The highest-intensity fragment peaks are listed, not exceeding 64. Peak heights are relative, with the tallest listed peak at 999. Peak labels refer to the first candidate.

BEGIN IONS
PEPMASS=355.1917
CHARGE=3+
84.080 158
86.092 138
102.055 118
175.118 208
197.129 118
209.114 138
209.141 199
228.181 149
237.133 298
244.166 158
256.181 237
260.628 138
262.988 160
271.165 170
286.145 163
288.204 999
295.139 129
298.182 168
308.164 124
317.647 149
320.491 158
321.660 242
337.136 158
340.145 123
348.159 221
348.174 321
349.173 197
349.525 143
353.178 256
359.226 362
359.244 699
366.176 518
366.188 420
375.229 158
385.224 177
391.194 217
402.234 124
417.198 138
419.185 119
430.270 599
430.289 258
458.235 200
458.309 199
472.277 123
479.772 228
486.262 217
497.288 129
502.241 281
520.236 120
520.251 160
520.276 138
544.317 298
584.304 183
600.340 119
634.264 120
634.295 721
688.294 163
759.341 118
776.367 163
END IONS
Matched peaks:
y1 +R	175.12
y2 +I	288.20
y3 +A	359.24
y4 +A	430.27
y5 +N	544.32
b2 +HV	237.13
b3 +E	366.18
b5 +PG	520.25
b5 2+	260.63
b6 +N	634.30
b6 2+	317.65
b8 +AA	776.37
y6-NH3	584.30
b5-H2O	502.24
b7-NH3	688.29
b8-NH3	759.34
a2	209.14
immonium E	102.06
Best match: HVEPGNAAIR
ID confidence: almost certain, 99%
Monoisotopic mass: 1062.5570 Da
Mass error: -3.5 ppm
Matched intensity: 45%
Bond coverage: 7 of 9
Protein match: Hydroxyacylglutathione hydrolase, mitochondrial (HAGH, Q16775)
Protein's organism: Homo sapiens
Neutral mass: 1062.553 Da
Stretches of unproven order: H1-V2, P4-G5

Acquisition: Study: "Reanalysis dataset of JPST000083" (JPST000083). Sample: Homo sapiens. Deep proteome profiling of a human induced pluripotent stem cell line by single-shot LC-MS/MS on a two-meter monolithic silica C18 capillary column without prefractionation. there are no experimental groups. Conditions of this sample: strain: 414C2 induced pluripotent stem cell line; material: cells. Enzyme used for proteolysis: trypsin. The instrument in this experiment was TripleTOF 5600.